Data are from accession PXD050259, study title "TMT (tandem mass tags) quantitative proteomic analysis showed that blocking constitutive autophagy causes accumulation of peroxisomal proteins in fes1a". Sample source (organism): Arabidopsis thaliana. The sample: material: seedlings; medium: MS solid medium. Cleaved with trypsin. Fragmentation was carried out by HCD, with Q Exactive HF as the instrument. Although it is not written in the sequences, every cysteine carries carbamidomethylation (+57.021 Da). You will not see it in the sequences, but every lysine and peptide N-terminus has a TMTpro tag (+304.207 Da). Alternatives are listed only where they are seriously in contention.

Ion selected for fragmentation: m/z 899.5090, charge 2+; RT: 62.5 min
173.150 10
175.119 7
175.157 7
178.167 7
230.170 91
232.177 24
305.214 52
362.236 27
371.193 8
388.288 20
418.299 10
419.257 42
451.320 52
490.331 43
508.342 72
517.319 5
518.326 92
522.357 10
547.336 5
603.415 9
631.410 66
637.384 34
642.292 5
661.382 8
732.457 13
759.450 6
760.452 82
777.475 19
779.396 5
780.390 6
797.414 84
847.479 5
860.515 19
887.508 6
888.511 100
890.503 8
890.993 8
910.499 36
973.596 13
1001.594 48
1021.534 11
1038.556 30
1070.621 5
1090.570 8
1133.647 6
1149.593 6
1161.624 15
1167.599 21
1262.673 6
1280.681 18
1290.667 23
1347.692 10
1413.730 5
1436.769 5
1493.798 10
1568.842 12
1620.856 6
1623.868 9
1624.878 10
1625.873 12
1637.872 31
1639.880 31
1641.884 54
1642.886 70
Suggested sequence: GGVLEQICEGK
Estimated probability: 99%
Lower-ranked matches: none close
Elemental formula: C65[13C]14H134N16[15N]4O24S
Theoretical neutral mass: 1796.9952 Da
Error: +4.6 ppm
Matched intensity: 67%
Bond coverage: 10 of 10
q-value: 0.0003
Order not fixed by the main ion series: none
Fragment annotation: 888.511 b6 | 518.326 b3 | 797.414 y4 | 760.452 b5 | 508.342 y2 | 631.410 b4 | 451.320 y1 | 305.214 intact tag | 1001.594 b7 | 490.331 a3 | 419.257 b2 | 910.499 y5 | 637.384 y3 | 1038.556 y6 | 362.236 b1 | 1290.667 b9 | 1167.599 y7 | 860.515 a6 | 1280.681 y8 | 1161.624 b8 | 732.457 a5 | 973.596 a7 | 1021.534 y6-NH3 | 1347.692 b10 | 603.415 a4 | 890.993 precursor-NH3^2+ | 371.193 internal LEQ | 890.503 precursor-H2O^2+ | 780.390 y4-NH3 | 1262.673 y8-H2O | 1149.593 y7-H2O | 779.396 y4-H2O | 1436.769 y10